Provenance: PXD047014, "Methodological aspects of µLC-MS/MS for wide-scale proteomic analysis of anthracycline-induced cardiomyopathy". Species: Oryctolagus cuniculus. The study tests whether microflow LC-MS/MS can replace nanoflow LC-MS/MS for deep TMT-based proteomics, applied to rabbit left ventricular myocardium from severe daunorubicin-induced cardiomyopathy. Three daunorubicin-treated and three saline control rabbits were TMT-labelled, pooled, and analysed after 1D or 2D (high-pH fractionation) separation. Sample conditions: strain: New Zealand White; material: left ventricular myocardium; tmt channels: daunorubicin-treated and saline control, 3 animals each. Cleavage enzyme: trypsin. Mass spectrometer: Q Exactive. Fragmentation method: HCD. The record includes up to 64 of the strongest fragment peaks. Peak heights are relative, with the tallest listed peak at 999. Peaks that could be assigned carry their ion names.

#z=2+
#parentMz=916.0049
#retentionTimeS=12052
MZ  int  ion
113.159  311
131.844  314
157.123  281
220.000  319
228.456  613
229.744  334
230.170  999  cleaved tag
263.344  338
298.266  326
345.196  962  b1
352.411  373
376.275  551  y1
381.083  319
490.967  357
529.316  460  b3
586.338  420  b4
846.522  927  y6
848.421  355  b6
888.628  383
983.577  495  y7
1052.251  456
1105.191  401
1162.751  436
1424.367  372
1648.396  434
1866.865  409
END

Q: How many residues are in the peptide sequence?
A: Peptide length = 13 residues.

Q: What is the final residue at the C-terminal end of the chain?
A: It is lysine (K).

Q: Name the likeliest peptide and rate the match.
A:
1. [TMT6plex]-DLAGC[Methylthio]IHGLSNVK[TMT6plex] (confidence 0.99)